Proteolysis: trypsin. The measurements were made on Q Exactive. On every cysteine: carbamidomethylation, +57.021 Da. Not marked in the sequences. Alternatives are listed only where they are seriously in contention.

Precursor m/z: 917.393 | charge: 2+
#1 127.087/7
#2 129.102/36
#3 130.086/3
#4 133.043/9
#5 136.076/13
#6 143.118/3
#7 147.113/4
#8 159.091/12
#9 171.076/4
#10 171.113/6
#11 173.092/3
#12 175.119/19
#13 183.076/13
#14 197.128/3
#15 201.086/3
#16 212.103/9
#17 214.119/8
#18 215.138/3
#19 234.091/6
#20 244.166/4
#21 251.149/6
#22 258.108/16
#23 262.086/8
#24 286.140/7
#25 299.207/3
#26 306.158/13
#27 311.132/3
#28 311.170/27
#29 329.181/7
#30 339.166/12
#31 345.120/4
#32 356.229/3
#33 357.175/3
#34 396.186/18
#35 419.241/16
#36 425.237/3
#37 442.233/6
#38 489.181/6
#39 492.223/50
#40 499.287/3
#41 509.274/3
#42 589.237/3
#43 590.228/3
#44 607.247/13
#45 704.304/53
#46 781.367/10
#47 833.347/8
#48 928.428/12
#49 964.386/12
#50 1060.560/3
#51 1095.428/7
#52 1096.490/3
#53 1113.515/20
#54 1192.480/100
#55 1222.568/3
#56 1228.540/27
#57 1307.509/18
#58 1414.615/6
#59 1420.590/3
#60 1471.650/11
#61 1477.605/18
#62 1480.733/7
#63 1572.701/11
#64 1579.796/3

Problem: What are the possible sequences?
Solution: CTTGWDGQFCTTPFR
Confidence in the match: 99%
Could also be: none

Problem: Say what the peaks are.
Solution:
a1	133.043
W immonium	159.091
y1	175.119
a2	234.091
b2	262.086
b3-H2O	345.120
y3	419.241
y6	781.367
y7	928.428
y9-NH3	1096.490
y9	1113.515
y10	1228.540
y11	1414.615
y12	1471.650
y13	1572.701

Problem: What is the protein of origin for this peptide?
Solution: EGF-like domain-containing protein (DPMN_134243, A0A9D4FZI2), residues 51 to 65 (shared; other genes: 2).

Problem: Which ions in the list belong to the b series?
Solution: b2.

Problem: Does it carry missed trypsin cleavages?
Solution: No site was missed.

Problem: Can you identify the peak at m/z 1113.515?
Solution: For m/z 1113.515, the assignment is y9: the last 9 residues (GQFCTTPFR), charge 1+.